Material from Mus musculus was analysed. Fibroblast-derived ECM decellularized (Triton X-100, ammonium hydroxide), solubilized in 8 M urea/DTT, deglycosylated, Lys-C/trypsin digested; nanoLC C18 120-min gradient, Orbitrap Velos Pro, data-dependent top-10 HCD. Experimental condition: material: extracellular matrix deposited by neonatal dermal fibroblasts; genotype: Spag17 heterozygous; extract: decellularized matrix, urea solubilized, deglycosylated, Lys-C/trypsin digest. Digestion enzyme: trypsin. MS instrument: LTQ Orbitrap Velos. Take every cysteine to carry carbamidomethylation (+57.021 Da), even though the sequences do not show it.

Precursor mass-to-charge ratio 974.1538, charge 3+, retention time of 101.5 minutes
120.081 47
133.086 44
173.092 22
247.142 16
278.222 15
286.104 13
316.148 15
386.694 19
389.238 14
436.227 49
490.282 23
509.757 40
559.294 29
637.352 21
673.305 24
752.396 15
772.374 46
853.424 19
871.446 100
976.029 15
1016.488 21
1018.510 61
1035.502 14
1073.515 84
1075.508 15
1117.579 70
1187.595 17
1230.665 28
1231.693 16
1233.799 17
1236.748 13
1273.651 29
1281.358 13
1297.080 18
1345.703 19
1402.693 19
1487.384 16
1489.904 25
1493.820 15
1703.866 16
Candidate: RCGALDVVFVIDSSESIGYTNFTLEK
Confidence: 0.90
Elemental formula: C129H202N32O43S; Precursor mass error: +2.4 ppm; Explained intensity: 60%; Cleavages seen: 10 of 25; Neutral mass: 2919.440 Da; Stretches of unproven order: R1-D6, S13-N21, L24-K26
Matched peaks:
  871.446 b8
  1117.579 b10
  1018.510 b9
  436.227 b8++
  120.081 immonium F
  772.374 b7
  509.757 b9++
  559.294 b10++
  1230.665 b11
  673.305 b6
  490.282 y4
  637.352 y5
  1016.488 y18-H2O++
  1345.703 b12
  386.694 b7++
  853.424 b8-H2O
  247.142 int. VF
  316.148 int. IDS
  389.238 y3